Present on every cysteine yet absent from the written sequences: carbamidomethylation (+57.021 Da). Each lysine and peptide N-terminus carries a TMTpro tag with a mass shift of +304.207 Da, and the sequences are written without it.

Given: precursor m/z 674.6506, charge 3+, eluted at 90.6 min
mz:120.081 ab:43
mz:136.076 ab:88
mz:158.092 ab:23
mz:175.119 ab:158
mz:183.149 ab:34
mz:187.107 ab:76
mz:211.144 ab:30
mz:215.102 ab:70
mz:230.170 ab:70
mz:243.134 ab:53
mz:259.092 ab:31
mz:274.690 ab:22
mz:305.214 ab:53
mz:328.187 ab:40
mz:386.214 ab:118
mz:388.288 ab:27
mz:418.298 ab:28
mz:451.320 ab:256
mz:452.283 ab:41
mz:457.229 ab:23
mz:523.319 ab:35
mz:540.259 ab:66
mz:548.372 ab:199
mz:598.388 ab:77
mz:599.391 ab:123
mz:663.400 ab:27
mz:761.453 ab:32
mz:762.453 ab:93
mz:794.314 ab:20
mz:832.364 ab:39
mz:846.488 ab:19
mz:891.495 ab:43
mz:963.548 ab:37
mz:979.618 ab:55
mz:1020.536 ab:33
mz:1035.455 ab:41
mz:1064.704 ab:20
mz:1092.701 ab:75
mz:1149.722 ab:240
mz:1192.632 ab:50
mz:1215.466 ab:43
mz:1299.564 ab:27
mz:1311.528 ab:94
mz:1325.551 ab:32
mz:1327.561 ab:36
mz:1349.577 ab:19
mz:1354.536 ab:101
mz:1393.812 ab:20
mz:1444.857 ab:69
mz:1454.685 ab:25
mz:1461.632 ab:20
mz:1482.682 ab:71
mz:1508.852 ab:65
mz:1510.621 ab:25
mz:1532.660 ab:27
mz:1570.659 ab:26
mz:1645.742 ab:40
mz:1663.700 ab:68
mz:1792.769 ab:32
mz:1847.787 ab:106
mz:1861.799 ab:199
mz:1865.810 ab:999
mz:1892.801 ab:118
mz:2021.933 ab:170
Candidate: FAQPGSFEYEYAMR plus a sodium ion in place of a proton (+21.982 Da), site not determined, probability 40%; else other, probability 60%
Precursor neutral mass: 2020.930 Da
Assigned peaks: 120.08 -> immonium F, 136.08 -> immonium Y, 158.09 -> y1-NH3, 175.12 -> y1, 305.21 -> intact tag, 452.28 -> b1, 523.32 -> b2, 540.26 -> y4, 832.36 -> y6, 1354.54 -> y11-NH3, 1454.69 -> a10, 1482.68 -> b10, 1570.66 -> y13, 1645.74 -> b11, 2021.93 -> precursor

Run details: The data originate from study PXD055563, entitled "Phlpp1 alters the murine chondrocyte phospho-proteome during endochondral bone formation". The material is from Mus musculus. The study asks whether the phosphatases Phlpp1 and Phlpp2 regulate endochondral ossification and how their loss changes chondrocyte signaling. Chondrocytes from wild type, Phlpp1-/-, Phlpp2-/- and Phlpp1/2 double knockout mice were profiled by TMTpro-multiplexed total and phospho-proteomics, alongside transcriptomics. Sample conditions: material: chondrocytes; extract: total protein (unenriched); fraction: 04. The digest was prepared with trypsin. Spectrometer: Orbitrap Fusion Lumos.